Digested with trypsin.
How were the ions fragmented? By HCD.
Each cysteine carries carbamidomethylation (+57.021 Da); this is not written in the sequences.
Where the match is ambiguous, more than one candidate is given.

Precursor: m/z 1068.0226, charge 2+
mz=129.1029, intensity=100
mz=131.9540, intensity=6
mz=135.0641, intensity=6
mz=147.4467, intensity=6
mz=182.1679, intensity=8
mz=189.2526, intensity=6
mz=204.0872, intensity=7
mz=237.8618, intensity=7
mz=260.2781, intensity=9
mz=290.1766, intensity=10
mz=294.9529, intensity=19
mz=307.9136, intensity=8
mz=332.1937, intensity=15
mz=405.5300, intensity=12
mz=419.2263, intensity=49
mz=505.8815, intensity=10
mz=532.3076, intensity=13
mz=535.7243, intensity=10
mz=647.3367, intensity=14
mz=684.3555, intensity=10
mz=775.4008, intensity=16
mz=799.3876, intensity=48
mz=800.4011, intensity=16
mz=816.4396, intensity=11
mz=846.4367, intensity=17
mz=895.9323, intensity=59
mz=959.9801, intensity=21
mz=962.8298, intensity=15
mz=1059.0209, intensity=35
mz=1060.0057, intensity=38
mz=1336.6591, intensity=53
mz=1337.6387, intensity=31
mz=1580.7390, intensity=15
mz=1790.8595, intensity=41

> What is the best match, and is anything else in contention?
1. SEKPLEN[Deamidated]GTGFQAQDISGQK | 98%

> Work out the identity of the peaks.
| m/z | ion |
|---|---|
| 332.19 | y3+ |
| 419.23 | y4+ |
| 532.31 | y5+ |
| 647.34 | y6+ |
| 775.40 | y7+ |
| 846.44 | y8+ |
| 1336.66 | y13+ |
| 1580.74 | y15+ |
| 1790.86 | y17+ |
| 895.93 | y17++ |
| 959.98 | y18++ |
| 684.36 | b6+ |
| 799.39 | b7+ |
| 129.10 | y1-H2O+ |
| 1059.02 | p-H2O++ |

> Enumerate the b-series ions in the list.
b6 and b7.

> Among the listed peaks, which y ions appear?
y3, y4, y5, y6, y7, y8, y13, y15, y17 and y18.

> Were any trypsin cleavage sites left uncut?
Missed sites: 0.

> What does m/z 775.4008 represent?
It is y7+ at m/z 775.4008: the last 7 residues (QDISGQK), charge 1+.